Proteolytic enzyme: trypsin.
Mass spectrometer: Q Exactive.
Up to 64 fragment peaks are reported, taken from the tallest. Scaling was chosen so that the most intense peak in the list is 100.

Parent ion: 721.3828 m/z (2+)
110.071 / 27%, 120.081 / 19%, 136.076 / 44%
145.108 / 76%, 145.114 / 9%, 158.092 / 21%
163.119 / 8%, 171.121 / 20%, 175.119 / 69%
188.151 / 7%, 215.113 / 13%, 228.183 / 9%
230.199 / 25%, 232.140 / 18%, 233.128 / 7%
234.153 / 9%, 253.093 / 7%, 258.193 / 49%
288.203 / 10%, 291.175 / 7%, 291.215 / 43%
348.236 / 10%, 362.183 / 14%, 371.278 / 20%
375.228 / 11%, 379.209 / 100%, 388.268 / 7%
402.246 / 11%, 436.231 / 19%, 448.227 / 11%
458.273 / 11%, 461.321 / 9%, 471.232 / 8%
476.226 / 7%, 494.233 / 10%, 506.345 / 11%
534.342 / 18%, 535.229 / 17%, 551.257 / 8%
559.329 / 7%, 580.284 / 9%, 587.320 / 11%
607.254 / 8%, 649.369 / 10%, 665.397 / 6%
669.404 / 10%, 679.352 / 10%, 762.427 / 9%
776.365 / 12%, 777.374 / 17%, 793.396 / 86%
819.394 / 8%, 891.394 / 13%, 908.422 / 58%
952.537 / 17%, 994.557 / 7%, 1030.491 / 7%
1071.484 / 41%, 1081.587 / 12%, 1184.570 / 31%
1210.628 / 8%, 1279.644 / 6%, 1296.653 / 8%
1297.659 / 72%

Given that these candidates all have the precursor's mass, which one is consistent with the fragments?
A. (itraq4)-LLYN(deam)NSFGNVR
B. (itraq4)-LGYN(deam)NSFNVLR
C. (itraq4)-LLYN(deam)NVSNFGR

C
Matched b and y ion counts: 10 for A, 4 for B and 14 for C.

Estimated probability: 0.99
Peak annotations: y3 (379.209); y7 (793.396); tag ion (145.108); y1 (175.119); y8 (908.422); b1 (258.193); imm Y (136.076); y9 (1071.484); y10 (1184.570); a1 (230.199); y1-NH3 (158.092); b2 (371.278); imm F (120.081); b3 (534.342); y2 (232.140); y3-NH3 (362.183); y8-NH3 (891.394); y2-NH3 (215.113); y7-NH3 (776.365); a3 (506.345); y6 (679.352); b4 (649.369); y5 (580.284); b9 (1210.628); y4-NH3 (476.226)